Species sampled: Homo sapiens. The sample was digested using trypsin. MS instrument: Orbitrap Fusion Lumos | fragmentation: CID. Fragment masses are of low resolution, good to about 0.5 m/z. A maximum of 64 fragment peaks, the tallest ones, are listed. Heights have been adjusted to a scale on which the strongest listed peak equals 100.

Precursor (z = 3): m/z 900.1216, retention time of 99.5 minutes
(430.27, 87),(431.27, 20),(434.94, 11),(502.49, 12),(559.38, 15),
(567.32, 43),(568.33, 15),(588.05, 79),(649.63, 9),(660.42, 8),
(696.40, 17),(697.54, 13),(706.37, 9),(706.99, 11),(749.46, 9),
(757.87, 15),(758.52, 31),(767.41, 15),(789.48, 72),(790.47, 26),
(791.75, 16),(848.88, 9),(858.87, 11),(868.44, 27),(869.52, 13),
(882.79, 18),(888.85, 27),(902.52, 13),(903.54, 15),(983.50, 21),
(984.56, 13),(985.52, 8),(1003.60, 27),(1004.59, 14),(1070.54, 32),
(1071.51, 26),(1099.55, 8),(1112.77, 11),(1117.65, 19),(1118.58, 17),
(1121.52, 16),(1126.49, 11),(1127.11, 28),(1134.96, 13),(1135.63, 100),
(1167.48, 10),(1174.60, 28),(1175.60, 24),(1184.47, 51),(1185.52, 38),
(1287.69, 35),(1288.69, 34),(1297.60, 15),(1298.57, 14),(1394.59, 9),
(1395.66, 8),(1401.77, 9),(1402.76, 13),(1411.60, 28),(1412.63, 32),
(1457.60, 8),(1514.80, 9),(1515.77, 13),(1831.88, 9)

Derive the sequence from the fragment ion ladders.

Neutral mass 2697.343 Da (precursor m/z 900.1216, 3+).

The y ladder begins at 19.018 (water plus a proton) and is read from the C-terminus:
y ion 567.32: +548.30 = a gap, not read here
y ion 696.40: +129.08 = E
y ion 767.41: +71.01 = A
y ion 868.44: +101.03 = T
y ion 983.50: +115.06 = D
y ion 1070.54: +87.04 = S
y ion 1184.47: +113.93 = N
y ion 1297.60: +113.13 = L/I
y ion 1411.60: +114.00 = N
Step from the last y ion to MH+: 1286.75 = a gap, not read here

Stepping through the b ions from the N-terminus, beginning from a proton (1.007):
b ion 559.38: +558.37 = a gap, not read here
b ion 660.42: +101.04 = T
b ion 789.48: +129.06 = E
b ion 902.52: +113.04 = L/I
b ion 1003.60: +101.08 = T
b ion 1117.65: +114.05 = N
b ion 1174.60: +56.95 = G
b ion 1287.69: +113.09 = L/I
b ion 1401.77: +114.08 = N
b ion 1514.80: +113.03 = L/I

Sequence with mass gaps: <gap 558.37>TELTNGLNLNSDTAE<gap 548.30>. L is written for L/I.

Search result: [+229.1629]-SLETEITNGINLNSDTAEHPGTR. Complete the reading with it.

- [+229.1629]-SLE: calculated 558.322, observed 558.37
- HPGTR: calculated 548.282, observed 548.30
The whole peptide comes to 2697.341 Da, against 2697.343 measured.

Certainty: high
What each peak is:
ion	m/z
y4 or b2	430.27
y8^2+	434.94
b7^2+	502.49
b3	559.38
y5	567.32
y5 isotope	568.33
b9^2+	588.05
y12^2+	649.63
b4	660.42
y6	696.40
y13^2+	706.37
b12^2+	757.87
y7	767.41
b5	789.48
b5 isotope	790.47
y15^2+	791.75
y16^2+	848.88
b14^2+	858.87
y8	868.44
y8 isotope	869.52
b6	902.52
y9	983.50
y9 isotope	984.56
b7	1003.60
b7 isotope	1004.59
y10	1070.54
y10 isotope	1071.51
b8-H2O	1099.55
b8	1117.65
b8 isotope	1118.58
y21^2+ or b19^2+	1134.96
y11-NH3	1167.48
b9	1174.60
b9 isotope	1175.60
y11	1184.47
y11 isotope	1185.52
b10	1287.69
b10 isotope	1288.69
y12	1297.60
y12 isotope	1298.57
b11	1401.77
y13	1411.60
b12	1514.80